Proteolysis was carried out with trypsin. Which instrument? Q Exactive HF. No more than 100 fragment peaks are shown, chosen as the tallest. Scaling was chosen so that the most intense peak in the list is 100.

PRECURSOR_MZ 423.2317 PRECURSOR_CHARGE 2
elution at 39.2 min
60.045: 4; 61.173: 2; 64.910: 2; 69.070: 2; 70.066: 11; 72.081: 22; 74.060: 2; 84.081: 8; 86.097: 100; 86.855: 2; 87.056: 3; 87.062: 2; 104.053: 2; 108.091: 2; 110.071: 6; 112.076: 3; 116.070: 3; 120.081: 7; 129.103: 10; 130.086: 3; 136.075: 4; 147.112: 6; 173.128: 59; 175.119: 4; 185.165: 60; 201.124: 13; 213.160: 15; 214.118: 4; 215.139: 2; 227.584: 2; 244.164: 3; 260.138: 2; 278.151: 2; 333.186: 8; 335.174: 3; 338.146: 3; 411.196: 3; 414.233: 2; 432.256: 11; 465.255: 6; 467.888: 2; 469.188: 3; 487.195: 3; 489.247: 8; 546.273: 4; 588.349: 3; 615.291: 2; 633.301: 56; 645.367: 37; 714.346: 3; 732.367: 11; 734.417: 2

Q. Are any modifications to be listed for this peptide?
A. None.

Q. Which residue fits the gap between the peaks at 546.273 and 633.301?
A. The separation is 87.028, consistent with serine (S) at residue mass 87.032.

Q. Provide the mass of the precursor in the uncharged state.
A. Using (m/z − 1.00728) × 2, the mass is 844.449 Da.

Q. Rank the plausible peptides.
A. IVSGPGGMK [99%]

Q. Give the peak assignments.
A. 147.112 is y1 | 278.151 is y2 | 335.174 is y3 | 489.247 is y5 | 546.273 is y6 | 633.301 is y7 | 732.367 is y8 | 213.160 is b2 | 129.103 is y1-H2O | 130.086 is y1-NH3 | 260.138 is y2-H2O | 615.291 is y7-H2O | 185.165 is a2 | 60.045 is imm. S | 70.066 is imm. P | 72.081 is imm. V | 84.081 is imm. K-NH3 | 86.097 is imm. L/I | 104.053 is imm. M